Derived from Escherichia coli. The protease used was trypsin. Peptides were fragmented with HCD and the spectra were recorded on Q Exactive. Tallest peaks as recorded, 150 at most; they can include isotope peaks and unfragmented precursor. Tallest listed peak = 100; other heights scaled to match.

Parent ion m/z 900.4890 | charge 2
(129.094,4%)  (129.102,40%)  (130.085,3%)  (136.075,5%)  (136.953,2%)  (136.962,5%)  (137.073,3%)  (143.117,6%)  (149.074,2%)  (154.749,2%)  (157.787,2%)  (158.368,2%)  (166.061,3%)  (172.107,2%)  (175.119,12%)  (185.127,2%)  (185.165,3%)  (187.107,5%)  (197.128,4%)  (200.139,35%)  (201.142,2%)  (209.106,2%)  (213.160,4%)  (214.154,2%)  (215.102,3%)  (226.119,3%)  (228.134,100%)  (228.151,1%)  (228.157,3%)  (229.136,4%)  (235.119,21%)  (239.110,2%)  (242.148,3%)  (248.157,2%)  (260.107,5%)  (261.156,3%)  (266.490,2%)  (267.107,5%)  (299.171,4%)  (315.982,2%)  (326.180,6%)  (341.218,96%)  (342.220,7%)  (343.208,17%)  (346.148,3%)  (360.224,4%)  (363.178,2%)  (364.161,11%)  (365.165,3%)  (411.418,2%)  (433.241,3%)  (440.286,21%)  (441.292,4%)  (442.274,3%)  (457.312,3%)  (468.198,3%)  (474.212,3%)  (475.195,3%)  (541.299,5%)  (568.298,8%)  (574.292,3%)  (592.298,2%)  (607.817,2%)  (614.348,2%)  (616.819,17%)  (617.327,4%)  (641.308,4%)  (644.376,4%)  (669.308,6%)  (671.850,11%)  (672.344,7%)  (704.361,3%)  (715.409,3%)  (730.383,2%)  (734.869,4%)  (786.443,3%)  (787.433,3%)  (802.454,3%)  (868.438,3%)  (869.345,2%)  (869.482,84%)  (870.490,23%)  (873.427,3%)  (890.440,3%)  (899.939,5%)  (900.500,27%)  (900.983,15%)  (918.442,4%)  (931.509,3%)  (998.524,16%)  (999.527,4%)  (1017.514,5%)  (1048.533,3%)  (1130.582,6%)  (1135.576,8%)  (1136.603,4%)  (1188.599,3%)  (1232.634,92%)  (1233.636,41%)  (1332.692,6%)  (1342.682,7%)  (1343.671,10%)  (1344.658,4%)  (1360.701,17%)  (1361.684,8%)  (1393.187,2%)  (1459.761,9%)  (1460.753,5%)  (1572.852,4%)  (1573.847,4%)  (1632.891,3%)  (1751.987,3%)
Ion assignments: 175.119 y1 +R, 343.208 y3 +PA, 442.274 y4 +V, 644.376 y6 +TT, 715.409 y7 +A, 869.482 y9 +PG, 998.524 y10 +E, 1135.576 y11 +H, 568.298 y11 2+, 1232.634 y12 +P, 616.819 y12 2+, 1360.701 y13 +Q, 1459.761 y14 +V, 730.383 y14 2+, 1572.852 y15 +L, 228.134 b2 +(cam)-VA, 341.218 b3 +L, 440.286 b4 +V, 802.454 b7 +QPH, 931.509 b8 +E, 326.180 y3-NH3, 607.817 y12-H2O 2+, 1342.682 y13-H2O, 1343.671 y13-NH3, 671.850 y13-H2O 2+, 129.102 a1, 200.139 a2, 185.127 internal AL, 185.165 internal LV-CO, 197.128 internal VP, 213.160 internal LV, 226.119 internal QP, 235.119 internal PH, 267.107 internal HE, 346.148 internal PHE-H2O, 363.178 internal QPH, 364.161 internal PHE, 201.142 a2 13C, 229.136 b2 13C, 342.220 b3 13C, 365.165 internal PHE 13C, 441.292 b4 13C, 617.327 y12 2+ 13C, 870.490 y9 13C, 999.527 y10 13C, 1233.636 y12 13C, 1460.753 y14 13C, 1573.847 y15 13C
Putative IDs:
1. (cam)-VALVQPHEPGATTVPAR, favoured
Measured neutral mass: 1798.963 Da